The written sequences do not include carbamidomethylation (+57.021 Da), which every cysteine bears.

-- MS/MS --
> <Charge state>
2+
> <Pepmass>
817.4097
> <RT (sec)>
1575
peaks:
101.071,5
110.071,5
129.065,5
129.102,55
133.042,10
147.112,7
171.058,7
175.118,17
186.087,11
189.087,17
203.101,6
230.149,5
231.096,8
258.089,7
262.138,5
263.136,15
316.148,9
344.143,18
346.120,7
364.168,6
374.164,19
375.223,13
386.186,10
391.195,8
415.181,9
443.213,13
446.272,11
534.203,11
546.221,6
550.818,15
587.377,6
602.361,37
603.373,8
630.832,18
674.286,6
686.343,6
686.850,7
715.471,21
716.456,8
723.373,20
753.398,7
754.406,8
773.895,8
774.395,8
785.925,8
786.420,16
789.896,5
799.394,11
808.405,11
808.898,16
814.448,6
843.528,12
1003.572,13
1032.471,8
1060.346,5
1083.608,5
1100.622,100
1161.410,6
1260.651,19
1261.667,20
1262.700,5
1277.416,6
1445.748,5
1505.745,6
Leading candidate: STGQCPCKLGVTGLR [0.99]
Chemical formula: C66H116N22O22S2
Calculated mass: 1632.8076 Da
Precursor error: -1.7 ppm
Explained intensity: 55%
Backbone bonds with an ion: 9 of 14
Measured neutral mass: 1632.805 Da
Assignments: 101.071 imm. Q; 133.042 imm. C(cam); 175.118 y1; 186.087 int(GQ); 189.087 b2; 258.089 int(CP); 346.120 int(GQC); 374.164 b4; 386.186 int(PCK); 446.272 y4; 534.203 b5; 546.221 int(CPCK); 550.818 y10++; 602.361 y6; 630.832 y11++; 686.343 y12-NH3++; 686.850 y12-NH3++ isotope; 723.373 y13++; 773.895 y14++; 774.395 y14++ isotope; 808.405 precursor-H2O++; 808.898 precursor-NH3++; 843.528 y8; 1003.572 y9; 1032.471 b9; 1083.608 y10-NH3; 1100.622 y10; 1260.651 y11; 1445.748 y13

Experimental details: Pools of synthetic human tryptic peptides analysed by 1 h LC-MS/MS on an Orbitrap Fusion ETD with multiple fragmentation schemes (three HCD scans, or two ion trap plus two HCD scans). The sample: run type: standard. Ions fragmented via HCD. Origin: chemical peptide synthesis.